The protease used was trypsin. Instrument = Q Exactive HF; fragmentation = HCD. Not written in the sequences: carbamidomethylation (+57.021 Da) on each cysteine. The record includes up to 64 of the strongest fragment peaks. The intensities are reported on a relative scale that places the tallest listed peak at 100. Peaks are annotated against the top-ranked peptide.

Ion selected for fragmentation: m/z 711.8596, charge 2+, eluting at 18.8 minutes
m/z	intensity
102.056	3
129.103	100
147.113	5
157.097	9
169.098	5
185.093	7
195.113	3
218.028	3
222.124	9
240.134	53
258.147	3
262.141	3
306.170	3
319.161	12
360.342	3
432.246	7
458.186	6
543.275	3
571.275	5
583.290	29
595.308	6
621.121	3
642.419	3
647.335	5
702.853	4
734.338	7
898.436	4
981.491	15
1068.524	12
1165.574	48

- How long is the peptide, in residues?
  Peptide length = 13 residues.

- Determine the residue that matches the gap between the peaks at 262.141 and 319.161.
  The peaks are 57.020 apart, matching glycine (G) with residue mass 57.021.

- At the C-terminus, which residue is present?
  Lysine, symbol K.

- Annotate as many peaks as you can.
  {"y1": 147.113, "y2": 262.141, "y3": 319.161, "y4": 432.246, "y5": 595.308, "y9": 981.491, "y10": 1068.524, "y11": 1165.574, "y11++": 583.290, "y12++": 647.335, "b2": 258.147, "y1-H2O": 129.103, "b2-H2O": 240.134, "a1": 102.056, "p-H2O++": 702.853, "int PS-CO": 157.097, "int PS": 185.093, "int PSSGE": 458.186, "int PSSGEI": 571.275}

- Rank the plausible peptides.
  1) EKPSSGEIYIGDK: 99%

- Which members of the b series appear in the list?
  b2.

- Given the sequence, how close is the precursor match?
  theoretical_mz=711.8592; error=+0.6 ppm.

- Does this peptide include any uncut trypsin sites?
  No, none.